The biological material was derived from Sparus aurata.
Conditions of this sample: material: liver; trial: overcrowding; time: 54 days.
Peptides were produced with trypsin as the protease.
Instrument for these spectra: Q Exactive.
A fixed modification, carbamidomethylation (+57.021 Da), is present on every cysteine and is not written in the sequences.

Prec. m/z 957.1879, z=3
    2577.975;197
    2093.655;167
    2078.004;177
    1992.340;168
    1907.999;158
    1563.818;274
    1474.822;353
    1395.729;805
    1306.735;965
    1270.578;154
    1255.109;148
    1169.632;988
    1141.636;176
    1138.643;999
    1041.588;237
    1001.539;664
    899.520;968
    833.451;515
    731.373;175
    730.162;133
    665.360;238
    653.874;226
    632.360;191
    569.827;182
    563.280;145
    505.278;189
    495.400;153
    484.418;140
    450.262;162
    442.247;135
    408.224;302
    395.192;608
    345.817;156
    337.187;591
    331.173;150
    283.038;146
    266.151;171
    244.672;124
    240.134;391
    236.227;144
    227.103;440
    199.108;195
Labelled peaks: [(632.360, "y6"), (899.520, "y9 +PAV"), (450.262, "y9²⁺"), (1041.588, "y11 +AA"), (1138.643, "y12 +P"), (569.827, "y12²⁺"), (1306.735, "y14 +PA"), (653.874, "y14²⁺"), (1474.822, "y16 +PA"), (665.360, "b7"), (833.451, "b9 +PA"), (1001.539, "b11 +PA"), (1169.632, "b13 +PA"), (1395.729, "b15 +PE"), (1563.818, "b17 +PA"), (408.224, "b4-H2O"), (240.134, "b5-H2O²⁺"), (1141.636, "a13"), (199.108, "internal EP-CO"), (227.103, "internal EP"), (266.151, "internal PAP"), (337.187, "internal PAPA"), (395.192, "internal EPAP"), (505.278, "internal PAPAPA"), (563.280, "internal PAPAPE")]
Leading candidate: KAEPAPAPAPAPAPEPAPAPAAPAVDLSAVK
Chance of being right: 90%
Calculated monoisotopic mass: 2868.5385 Da | Error: +1.2 ppm | Bonds covered: 10 of 30 | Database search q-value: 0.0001 | From protein: Myosin, light chain 1, alkali; skeletal, fast (MYL1, A0A671WGG9) | Position in protein: 13-43 | Species: Sparus aurata | Order taken from the database: K1-A7, P8-A9, P10-A11, P12-A13, P14-E15, P16-A17, P18-A19, P23-V25, D26-K31